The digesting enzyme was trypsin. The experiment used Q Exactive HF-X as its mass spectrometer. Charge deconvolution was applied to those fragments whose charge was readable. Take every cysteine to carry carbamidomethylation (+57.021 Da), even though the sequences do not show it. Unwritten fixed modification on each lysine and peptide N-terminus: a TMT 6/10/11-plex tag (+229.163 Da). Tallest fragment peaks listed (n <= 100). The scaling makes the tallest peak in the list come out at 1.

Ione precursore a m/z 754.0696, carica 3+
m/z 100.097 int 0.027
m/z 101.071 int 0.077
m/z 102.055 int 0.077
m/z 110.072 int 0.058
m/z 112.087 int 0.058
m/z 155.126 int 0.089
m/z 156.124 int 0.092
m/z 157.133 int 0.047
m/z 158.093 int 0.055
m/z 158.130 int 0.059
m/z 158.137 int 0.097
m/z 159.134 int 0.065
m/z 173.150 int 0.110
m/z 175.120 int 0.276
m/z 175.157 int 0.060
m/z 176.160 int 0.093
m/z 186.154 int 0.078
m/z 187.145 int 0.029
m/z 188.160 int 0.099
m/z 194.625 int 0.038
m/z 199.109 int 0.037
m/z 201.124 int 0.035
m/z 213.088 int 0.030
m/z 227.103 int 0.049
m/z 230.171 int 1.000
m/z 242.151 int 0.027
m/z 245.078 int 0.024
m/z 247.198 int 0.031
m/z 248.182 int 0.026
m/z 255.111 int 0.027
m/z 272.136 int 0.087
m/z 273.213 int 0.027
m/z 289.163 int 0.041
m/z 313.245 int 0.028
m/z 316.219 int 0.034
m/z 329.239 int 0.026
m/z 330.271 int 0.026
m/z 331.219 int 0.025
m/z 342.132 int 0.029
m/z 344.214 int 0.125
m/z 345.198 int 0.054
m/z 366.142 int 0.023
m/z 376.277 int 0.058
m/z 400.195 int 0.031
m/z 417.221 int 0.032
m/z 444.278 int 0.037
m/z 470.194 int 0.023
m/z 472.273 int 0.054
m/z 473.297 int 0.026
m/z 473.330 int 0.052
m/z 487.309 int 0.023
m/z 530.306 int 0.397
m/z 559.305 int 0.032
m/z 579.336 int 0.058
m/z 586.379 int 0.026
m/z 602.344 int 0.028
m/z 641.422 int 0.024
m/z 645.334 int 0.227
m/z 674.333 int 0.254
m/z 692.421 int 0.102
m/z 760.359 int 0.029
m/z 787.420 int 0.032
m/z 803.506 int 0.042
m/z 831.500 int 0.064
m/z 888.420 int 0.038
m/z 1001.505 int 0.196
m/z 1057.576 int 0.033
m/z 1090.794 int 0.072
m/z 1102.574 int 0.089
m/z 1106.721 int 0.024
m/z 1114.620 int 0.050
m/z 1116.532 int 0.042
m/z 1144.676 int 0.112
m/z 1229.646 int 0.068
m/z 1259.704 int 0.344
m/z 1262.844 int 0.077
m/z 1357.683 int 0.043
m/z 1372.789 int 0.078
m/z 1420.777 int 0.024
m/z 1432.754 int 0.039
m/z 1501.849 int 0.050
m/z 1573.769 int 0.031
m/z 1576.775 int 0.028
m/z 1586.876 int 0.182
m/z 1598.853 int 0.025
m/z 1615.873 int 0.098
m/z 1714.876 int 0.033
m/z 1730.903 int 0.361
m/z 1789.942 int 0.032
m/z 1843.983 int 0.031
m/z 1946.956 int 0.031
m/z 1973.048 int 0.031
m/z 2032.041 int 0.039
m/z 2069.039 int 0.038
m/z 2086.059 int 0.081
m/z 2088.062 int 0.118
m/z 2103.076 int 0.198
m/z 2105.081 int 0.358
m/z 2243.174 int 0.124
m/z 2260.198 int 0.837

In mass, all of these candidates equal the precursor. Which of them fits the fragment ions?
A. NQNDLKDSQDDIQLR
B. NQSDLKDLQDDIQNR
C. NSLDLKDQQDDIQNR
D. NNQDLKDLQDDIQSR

B, which is NQSDLKDLQDDIQNR. In terms of matched b and y ions, the counts are 4 for A, 21 for B, 13 for C and 3 for D.

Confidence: secure
Fragment assignments:
| m/z | ion |
|---|---|
| 175.120 | y1 |
| 289.163 | y2 |
| 417.221 | y3 |
| 530.306 | y4 |
| 645.334 | y5 |
| 760.359 | y6 |
| 888.420 | y7 |
| 1001.505 | y8 |
| 1116.532 | y9 |
| 1586.876 | y11 |
| 344.214 | b1 |
| 472.273 | b2 |
| 559.305 | b3 |
| 674.333 | b4 |
| 787.420 | b5 |
| 1144.676 | b6 |
| 1259.704 | b7 |
| 1372.789 | b8 |
| 1615.873 | b10 |
| 1730.903 | b11 |
| 1843.983 | b12 |
| 158.093 | y1-NH3 |
| 272.136 | y2-NH3 |
| 400.195 | y3-NH3 |
| 1598.853 | b10-NH3 |
| 316.219 | a1 |
| 444.278 | a2 |
| 2260.198 | precursor |
| 586.379 | internal DLK |
| 101.071 | imm(Q) |
| 112.087 | imm(R-NH3) |
| 230.171 | whole tag |